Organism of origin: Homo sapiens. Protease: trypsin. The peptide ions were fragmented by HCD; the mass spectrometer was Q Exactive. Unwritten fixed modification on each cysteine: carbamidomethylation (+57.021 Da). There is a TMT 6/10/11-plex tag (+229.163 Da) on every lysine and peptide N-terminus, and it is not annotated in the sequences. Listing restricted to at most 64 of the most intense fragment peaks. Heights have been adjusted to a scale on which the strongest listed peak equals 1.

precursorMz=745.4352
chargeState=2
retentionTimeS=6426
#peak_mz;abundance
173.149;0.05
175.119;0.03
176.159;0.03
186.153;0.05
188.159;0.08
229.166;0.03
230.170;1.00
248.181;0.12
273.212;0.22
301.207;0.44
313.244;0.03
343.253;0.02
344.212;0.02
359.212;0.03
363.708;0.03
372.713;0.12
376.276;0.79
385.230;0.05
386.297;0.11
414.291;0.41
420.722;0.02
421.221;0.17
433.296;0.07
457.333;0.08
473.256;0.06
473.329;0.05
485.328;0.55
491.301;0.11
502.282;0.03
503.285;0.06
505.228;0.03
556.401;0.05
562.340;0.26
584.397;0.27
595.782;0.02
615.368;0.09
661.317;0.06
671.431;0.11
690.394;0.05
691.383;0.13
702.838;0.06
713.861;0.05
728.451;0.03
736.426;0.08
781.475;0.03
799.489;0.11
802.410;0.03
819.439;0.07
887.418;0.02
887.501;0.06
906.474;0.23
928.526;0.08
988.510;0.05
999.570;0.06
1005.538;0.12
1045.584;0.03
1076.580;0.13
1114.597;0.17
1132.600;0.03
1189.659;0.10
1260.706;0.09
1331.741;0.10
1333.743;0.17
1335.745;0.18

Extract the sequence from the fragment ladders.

At charge 2+, a precursor m/z of 745.4352 gives a neutral mass of 1488.856 Da.

Take water plus a proton (19.018) as the start and read the y series from the C-terminus:
y1 376.276: +357.258 = K(+229.16)
y2 491.301: +115.025 = D
y3 562.340: +71.039 = A
y4 691.383: +129.043 = E
y5 819.439: +128.056 = Q
y6 906.474: +87.035 = S
y7 1005.538: +99.064 = V
y8 1076.580: +71.042 = A
y9 1189.659: +113.079 = L/I
MH+ exceeds the last y ion by 300.20, corresponding to A with the terminal +229.16

b ions read from the N-terminal end; the starting point is a proton (1.007):
b1 301.207: +300.200 = A with the terminal +229.16
b2 414.291: +113.084 = L/I
b3 485.328: +71.037 = A
b4 584.397: +99.069 = V
b5 671.431: +87.034 = S
b6 799.489: +128.058 = Q
b7 928.526: +129.037 = E
b8 999.570: +71.044 = A
b9 1114.597: +115.027 = D
Gap from the last b ion to MH+ - H2O: 357.26 = K(+229.16)

Record: peptide ALAVSQEADK, matched; mass 1488.855 Da, calculated. These steps cannot tell L from I.

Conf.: very high
Ions assigned: whole tag at 230.170 | y1 at 376.276 | b3 at 485.328 | b1 at 301.207 | b2 at 414.291 | b4 at 584.397 | y3 at 562.340 | y6 at 906.474 | a1 at 273.212 | b9 at 1114.597 | y4 at 691.383 | y8 at 1076.580 | y7 at 1005.538 | b6 at 799.489 | b5 at 671.431 | a2 at 386.297 | y2 at 491.301 | y9 at 1189.659 | b7 at 928.526 | a3 at 457.333 | prec-H2O^2 at 736.426 | y5 at 819.439 | b8 at 999.570 | a4 at 556.401 | y7-NH3 at 988.510 | b6-H2O at 781.475 | y5-NH3 at 802.410